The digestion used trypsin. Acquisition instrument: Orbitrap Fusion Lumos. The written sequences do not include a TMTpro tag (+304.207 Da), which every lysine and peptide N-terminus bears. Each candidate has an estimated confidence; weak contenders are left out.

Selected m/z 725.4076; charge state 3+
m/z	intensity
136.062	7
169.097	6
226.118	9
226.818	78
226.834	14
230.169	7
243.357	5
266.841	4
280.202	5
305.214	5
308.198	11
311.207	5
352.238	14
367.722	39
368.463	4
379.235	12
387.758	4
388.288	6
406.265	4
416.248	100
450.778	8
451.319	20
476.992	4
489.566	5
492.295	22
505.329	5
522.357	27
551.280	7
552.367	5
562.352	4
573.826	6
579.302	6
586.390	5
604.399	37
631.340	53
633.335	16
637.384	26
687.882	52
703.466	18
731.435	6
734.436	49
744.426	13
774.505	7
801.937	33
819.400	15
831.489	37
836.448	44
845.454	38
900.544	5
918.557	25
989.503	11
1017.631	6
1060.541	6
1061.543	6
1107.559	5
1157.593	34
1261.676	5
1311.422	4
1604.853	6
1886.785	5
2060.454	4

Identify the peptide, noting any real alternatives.
VTVVASGVPAGLGEPVFDR
Conf.: 0.99
Close rivals: none close

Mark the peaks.
633.335 (y5), 819.400 (y7), 989.503 (y9), 1060.541 (y10), 1157.593 (y11), 579.302 (y11(2+)), 505.329 (b2), 604.399 (b3), 703.466 (b4), 774.505 (b5), 918.557 (b7), 1017.631 (b8), 586.390 (b3-18), 900.544 (b7-18), 305.214 (tag ion), 1061.543 (y10 13C)

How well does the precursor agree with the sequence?
Using the theoretical m/z of 725.4095, one obtains an error of -2.7 ppm.

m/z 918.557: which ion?
Ion b7 is the peak at m/z 918.557: the first 7 residues (VTVVASG), charge 1+.

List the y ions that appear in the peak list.
y5, y7, y9, y10 and y11.